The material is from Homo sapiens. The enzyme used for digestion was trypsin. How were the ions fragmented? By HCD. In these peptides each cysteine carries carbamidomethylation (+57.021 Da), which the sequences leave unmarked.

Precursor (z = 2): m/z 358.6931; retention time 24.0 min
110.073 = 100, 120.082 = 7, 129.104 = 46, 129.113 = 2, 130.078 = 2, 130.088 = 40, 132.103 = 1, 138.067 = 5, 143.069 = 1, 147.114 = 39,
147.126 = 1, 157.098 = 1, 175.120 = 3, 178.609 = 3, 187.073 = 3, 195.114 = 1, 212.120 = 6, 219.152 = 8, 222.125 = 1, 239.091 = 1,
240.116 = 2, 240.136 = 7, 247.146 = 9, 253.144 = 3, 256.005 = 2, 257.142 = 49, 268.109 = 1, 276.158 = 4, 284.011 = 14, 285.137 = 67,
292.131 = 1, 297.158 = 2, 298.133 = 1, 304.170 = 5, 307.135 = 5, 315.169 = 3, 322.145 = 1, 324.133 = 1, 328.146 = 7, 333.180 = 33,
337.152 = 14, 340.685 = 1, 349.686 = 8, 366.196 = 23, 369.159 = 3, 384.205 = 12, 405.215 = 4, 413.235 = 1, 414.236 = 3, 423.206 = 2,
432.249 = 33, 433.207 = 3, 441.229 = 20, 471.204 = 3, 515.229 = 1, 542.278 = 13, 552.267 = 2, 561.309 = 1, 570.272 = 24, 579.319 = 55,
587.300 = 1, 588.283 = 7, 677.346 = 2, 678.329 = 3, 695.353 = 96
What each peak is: y1+ 147.11, y2+ 276.16, y3+ 333.18, y4+ 432.25, y5+ 579.32, b2+ 285.14, b3+ 384.21, b4+ 441.23, b5+ 570.27, y1-H2O+ 129.10, y1-NH3+ 130.09, y3-H2O+ 315.17, y4-H2O+ 414.24, y5-H2O+ 561.31, b3-H2O+ 366.20, b5-H2O+ 552.27, a2+ 257.14, a4+ 413.24, a5+ 542.28, prec-H2O++ 349.69, internal-VG 157.10, internal-GE 187.07, internal-FV-CO 219.15, internal-FV 247.15, internal-FVG 304.17, immonium H 110.07, immonium F 120.08
Candidate: HFVGEK
ID confidence: very strong, 98%
Next best: none close
PTMs: none
Elemental formula: C33H49N9O9
Theoretical neutral mass: 715.3653 Da
Share of listed intensity explained: 74%